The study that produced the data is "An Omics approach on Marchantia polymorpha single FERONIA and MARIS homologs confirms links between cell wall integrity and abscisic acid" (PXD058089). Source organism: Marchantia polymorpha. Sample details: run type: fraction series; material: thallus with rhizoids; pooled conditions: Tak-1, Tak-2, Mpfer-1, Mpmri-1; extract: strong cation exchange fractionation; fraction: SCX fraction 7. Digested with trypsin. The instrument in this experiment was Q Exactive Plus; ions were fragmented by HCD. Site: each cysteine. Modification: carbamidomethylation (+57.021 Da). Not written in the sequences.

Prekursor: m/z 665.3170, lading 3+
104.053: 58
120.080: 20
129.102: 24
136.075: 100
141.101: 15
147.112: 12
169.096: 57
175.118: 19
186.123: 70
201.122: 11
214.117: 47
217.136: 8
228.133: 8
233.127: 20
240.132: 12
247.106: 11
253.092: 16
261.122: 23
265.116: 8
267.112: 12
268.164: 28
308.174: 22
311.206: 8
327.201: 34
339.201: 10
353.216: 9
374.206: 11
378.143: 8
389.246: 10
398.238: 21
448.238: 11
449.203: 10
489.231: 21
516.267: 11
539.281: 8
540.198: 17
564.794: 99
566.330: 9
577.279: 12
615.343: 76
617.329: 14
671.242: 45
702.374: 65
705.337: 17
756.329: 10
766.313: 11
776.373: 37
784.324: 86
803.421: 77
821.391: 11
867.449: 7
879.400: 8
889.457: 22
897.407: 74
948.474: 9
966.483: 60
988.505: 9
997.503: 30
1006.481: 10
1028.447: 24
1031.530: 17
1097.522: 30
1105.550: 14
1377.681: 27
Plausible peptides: {"DHTADMLLMYTSPELTR": "high"}
Modified residues: none; Chemical formula: C85H136N22O29S2; Share of listed intensity explained: 56%; Measured neutral mass: 1992.929 Da; Order taken from the database: D1-H2, T3-D5, P13-E14, L15-T16
Fragment assignments: y1 (175.12), y3 (389.25), y5 (615.34), y5²⁺ (308.17), y6 (702.37), y7 (803.42), y8 (966.48), y9 (1097.52), b2 (253.09), b5 (540.20), b6 (671.24), b7 (784.32), b8 (897.41), b8²⁺ (449.20), b9 (1028.45), y3-H2O²⁺ (186.12), y8-H2O (948.47), y13-H2O²⁺ (776.37), b7-H2O (766.31), b8-H2O (879.40), a7 (756.33), int. YT-H2O (247.11), int. YT (265.12), immonium M (104.05), immonium Y (136.08)
Probably co-isolated: NVLAPAVPYLDKPEYVIAQETAEK [z=4] - y1 (147.11), b2 (214.12), b3 (327.20), b4 (398.24), y4 (448.24), b6 (566.33), y5 (577.28), y6 (705.34), y8 (889.46), y12 (1377.68)